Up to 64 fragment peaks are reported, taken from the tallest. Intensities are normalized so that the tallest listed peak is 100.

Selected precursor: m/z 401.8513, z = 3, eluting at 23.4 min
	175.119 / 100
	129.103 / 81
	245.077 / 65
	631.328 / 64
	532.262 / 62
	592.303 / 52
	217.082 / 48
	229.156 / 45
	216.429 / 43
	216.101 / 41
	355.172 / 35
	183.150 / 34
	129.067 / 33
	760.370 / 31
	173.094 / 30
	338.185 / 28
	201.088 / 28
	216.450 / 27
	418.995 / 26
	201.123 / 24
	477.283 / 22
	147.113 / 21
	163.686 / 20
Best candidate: GADEAEVGHYR
Assignment confidence: very strong, 99%
Mods: none; Molecular formula: C50H74N16O19; Matched intensity: 37%; Cleavages seen: 6 of 10; Neutral mass: 1202.532 Da; Cleavage: one end was not made by the enzyme
Ions assigned: [(129.067, "b2"), (175.119, "y1"), (216.101, "a3"), (338.185, "y2"), (532.262, "y4"), (631.328, "y5"), (760.370, "y6")]

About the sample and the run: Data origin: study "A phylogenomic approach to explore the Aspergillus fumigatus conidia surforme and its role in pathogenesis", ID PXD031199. Recorded for this sample: material: conidial surface peptides (trypsin shaving); medium: potato dextrose agar. Proteolysis was carried out with trypsin. The mass spectrometer was Q Exactive HF.